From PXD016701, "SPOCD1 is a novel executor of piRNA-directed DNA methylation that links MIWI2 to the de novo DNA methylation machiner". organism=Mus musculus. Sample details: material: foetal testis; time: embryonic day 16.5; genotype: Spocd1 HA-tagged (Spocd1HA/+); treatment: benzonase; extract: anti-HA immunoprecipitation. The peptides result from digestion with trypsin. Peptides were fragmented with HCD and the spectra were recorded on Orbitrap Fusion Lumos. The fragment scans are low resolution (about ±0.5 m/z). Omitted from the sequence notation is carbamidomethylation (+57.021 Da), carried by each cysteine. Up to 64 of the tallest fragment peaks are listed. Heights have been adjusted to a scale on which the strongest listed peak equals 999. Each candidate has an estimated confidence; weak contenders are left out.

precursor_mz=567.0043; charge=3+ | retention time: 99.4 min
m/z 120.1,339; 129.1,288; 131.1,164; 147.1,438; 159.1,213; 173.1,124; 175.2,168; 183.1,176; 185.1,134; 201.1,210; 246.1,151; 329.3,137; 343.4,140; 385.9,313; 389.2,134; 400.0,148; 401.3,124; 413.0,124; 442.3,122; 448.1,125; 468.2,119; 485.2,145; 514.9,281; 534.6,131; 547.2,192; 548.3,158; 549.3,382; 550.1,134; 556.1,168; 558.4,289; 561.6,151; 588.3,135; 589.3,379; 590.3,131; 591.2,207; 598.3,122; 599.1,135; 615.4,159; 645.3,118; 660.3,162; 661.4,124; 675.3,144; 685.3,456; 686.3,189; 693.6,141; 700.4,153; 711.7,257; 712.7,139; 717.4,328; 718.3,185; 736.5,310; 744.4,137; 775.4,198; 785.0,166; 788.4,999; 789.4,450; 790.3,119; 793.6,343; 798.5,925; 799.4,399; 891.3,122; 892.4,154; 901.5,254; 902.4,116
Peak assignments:
ion	m/z
y1 +K	147.1
y3 +LE	389.2
y5 +SL	589.3
y6 +Q	717.4
y7 +A	788.4
y8 +I	901.5
y12²⁺	693.6
y14²⁺ +SL	793.6
b2 +LS	201.1
b4 +LK	442.3
b6 +DQ	685.3
b6²⁺	343.4
b7 +L	798.5
b7²⁺	400.0
b10²⁺ +IAQ	556.1
y1-H2O	129.1
y6-NH3	700.4
b2-H2O	183.1
a2	173.1
y5 M+1	590.3
b6 M+1	686.3
y6 M+1	718.3
y7 M+1	789.4
b7 M+1	799.4
y8 M+1	902.4
Rank 1: LSLKDQLIAQSLLEK (secure, 99%)
PTMs: none
Chemical formula: C76H135N19O24
Calculated mass: 1697.9927 Da
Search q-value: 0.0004
From protein: Rho guanine nucleotide exchange factor 18 (Arhgef18, Q6P9R4)
Residues: 858-872
Taxon: Mus musculus
Order taken from the database: D5-Q6, S11-L12, L13-E14